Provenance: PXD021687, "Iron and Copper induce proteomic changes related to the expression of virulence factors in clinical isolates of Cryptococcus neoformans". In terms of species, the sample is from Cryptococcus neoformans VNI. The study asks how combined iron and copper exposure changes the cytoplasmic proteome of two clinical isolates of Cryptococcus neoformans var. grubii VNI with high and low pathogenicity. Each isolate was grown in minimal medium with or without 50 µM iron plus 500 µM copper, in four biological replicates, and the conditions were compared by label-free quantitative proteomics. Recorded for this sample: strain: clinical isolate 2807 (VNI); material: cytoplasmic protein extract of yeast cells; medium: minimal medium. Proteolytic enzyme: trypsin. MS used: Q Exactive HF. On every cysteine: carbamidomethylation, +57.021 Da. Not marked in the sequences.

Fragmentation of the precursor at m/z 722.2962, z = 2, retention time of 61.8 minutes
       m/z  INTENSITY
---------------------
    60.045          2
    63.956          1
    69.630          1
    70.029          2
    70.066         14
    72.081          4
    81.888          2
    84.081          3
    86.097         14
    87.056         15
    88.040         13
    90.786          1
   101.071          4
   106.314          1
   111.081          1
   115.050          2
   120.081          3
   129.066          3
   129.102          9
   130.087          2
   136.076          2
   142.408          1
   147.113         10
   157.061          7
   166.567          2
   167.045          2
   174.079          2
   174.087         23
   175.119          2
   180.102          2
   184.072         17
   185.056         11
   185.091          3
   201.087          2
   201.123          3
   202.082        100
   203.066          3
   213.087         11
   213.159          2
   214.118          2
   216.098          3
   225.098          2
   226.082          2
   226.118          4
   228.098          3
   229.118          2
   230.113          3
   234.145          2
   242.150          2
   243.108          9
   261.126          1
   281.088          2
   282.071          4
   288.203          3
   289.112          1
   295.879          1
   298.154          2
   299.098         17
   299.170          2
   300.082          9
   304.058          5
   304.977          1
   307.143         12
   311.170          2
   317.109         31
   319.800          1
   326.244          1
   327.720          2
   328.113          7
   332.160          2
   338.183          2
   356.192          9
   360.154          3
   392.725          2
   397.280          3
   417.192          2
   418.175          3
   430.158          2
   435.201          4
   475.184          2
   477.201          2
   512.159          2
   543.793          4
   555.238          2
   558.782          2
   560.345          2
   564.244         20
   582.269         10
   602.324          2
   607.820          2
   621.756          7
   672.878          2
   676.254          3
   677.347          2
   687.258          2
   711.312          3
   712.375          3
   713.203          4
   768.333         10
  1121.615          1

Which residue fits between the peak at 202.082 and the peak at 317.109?
The match is aspartate (D): gap 115.027, residue mass 115.027.

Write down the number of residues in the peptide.
12 amino acid residues.

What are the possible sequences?
1) NSDPDFGEFQCK, 0.99

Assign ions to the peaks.
imm(S) = 60.045, imm(P) = 70.066, imm(K-NH3) = 84.081, a1 = 87.056, imm(D) = 88.040, imm(Q) = 101.071, imm(F) = 120.081, y1-H2O = 129.102, y1-NH3 = 130.087, y1 = 147.113, a2 = 174.087, b2-H2O = 184.072, b2-NH3 = 185.056, int. DP-CO = 185.091, b2 = 202.082, int. SD = 203.066, int. DP = 213.087, a3 = 289.112, b3-H2O = 299.098, b3-NH3 = 300.082, y2 = 307.143, b3 = 317.109, int. DPD = 328.113, int. PDF = 360.154, y3-H2O = 417.192, y3-NH3 = 418.175, y3 = 435.201, int. DPDF = 475.184, b5-NH3 = 512.159, y9-H2O^2+ = 555.238, y9^2+ = 564.244, y4 = 582.269, y10^2+ = 621.756, b6 = 676.254, y5 = 711.312, y6 = 768.333

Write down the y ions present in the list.
y1, y2, y3, y4, y5, y6, y9 and y10.